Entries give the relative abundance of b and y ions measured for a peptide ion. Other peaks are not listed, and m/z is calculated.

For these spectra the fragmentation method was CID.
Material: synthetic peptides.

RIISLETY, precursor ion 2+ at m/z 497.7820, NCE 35
182.081 500 y_1
283.129 562 y_2
383.277 187 b_3
407.245 375 b_7^2
412.171 187 y_3
470.309 125 b_4
583.393 312 b_5
612.288 125 y_5
712.435 812 b_6
813.483 999 b_7

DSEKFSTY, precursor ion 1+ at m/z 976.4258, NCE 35
332.109 50 b_3
460.204 280 b_4
517.229 30 y_4
607.272 999 b_5
645.324 320 y_5
694.304 569 b_6
774.367 130 y_6
795.352 799 b_7
861.399 430 y_7

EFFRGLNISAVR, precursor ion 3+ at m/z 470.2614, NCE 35
175.119 20 y_1
216.632 40 y_4^2
273.174 90 y_5^2
274.187 100 y_2
330.195 170 y_6^2
345.224 340 y_3
415.248 20 y_8^2
424.187 190 b_3
432.257 999 y_4
432.722 230 b_7^2
489.264 30 b_8^2
493.299 40 y_9^2
545.341 180 y_5
566.833 100 y_10^2
568.298 10 b_10^2
659.383 270 y_6